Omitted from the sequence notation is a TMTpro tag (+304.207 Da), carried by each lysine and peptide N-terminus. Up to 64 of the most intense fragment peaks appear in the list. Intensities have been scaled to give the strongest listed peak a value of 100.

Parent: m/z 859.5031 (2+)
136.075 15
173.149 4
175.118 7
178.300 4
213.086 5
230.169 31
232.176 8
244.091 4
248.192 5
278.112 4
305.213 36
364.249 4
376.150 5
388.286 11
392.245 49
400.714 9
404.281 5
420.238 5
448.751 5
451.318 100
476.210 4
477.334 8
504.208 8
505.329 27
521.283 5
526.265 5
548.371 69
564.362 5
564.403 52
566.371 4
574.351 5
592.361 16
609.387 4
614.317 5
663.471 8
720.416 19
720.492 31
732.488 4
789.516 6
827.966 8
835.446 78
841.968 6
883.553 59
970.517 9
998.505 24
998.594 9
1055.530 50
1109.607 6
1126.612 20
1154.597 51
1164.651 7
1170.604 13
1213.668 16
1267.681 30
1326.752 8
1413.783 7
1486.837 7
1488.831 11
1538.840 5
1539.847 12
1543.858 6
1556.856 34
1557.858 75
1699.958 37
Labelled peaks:
136.075	Imm-Y
244.091	QN[Deamidated] internal
305.213	intact tag
364.249	a1
392.245	b1
451.318	y1
477.334	a2
505.329	b2
564.362	a3
564.403	y2
574.351	b3-H2O
592.361	b3
663.471	y3
720.416	b4
720.492	y4
835.446	b5
883.553	y5
970.517	a6
998.505	b6
1055.530	b7
1109.607	y7-NH3
1154.597	b8
1213.668	y8
1267.681	b9
1326.752	y9
Proposed sequence: SLSQN[Deamidated]YGVLK (99%)
Modifications: deamidation on N5 | Elemental formula: C65[13C]14H130N14[15N]4O23 | Bonds covered: 9 of 9 | Source protein: Peroxiredoxin-2 (Prdx2, Q61171) | Species: Mus musculus

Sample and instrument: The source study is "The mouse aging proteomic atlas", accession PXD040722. Organism of origin: Mus musculus. The sample: strain: C57BL/6J; genotype: wild type; mixed in run: ages 6, 15, 24 and 30 months. The peptides result from digestion with trypsin. For these measurements the instrument was Orbitrap Fusion Lumos.